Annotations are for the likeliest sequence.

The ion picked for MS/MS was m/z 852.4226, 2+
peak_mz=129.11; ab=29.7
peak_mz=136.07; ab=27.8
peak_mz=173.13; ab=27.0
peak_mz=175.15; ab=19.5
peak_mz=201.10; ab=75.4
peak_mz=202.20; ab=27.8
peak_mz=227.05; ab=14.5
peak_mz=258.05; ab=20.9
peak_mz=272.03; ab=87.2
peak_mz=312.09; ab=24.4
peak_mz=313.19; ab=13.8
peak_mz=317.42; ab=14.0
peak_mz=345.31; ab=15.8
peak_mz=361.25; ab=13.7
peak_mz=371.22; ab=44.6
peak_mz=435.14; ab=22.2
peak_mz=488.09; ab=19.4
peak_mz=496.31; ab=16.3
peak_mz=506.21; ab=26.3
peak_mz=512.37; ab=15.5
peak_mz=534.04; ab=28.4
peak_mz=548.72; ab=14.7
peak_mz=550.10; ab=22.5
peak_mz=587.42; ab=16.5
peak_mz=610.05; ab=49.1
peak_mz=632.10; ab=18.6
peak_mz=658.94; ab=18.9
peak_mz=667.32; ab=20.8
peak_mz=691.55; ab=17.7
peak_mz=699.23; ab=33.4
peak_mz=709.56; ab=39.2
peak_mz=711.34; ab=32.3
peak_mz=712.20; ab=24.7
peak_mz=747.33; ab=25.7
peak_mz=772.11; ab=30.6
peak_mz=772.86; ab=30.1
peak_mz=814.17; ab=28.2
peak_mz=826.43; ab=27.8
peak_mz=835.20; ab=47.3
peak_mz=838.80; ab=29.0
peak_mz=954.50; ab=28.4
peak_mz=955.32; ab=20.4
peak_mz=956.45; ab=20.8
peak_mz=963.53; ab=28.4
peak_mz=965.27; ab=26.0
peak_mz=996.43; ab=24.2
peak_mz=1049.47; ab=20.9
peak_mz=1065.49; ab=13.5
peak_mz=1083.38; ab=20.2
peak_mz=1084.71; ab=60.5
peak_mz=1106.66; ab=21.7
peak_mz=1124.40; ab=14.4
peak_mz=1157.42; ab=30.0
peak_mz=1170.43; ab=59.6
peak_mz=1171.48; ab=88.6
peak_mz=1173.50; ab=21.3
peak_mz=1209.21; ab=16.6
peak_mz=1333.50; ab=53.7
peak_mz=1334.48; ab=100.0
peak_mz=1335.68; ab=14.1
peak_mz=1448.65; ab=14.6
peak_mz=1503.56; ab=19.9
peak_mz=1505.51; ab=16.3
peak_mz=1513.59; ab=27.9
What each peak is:
mz,ion
136.07,Imm-Y
173.13,a2
175.15,y1
201.10,b2
272.03,b3
312.09,y2
371.22,b4
506.21,a5
534.04,b5
610.05,y5
667.32,y11++
711.34,y6
826.43,y7
954.50,y8
955.32,y8 isotope
1065.49,y9-H2O
1083.38,y9
1170.43,y10
1333.50,y11
1503.56,y13
Candidate: TVAVYSEQDTGQIHR (prob. 99%)
Modifications: none | Theoretical neutral mass: 1702.8275 Da | Error: +1.9 ppm | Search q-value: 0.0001 | Taxon: Xenopus laevis | Observed mass: 1702.831 Da

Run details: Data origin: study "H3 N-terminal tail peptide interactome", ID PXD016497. Source organism: Xenopus laevis. Conditions of this sample: material: egg extract; extract: biotinylated H3.3 N-terminal tail peptide pull-down, streptavidin beads. Proteolysis was carried out with trypsin. Spectra from Orbitrap Fusion, fragmentation method HCD. Fragment tolerance: 0.5 m/z.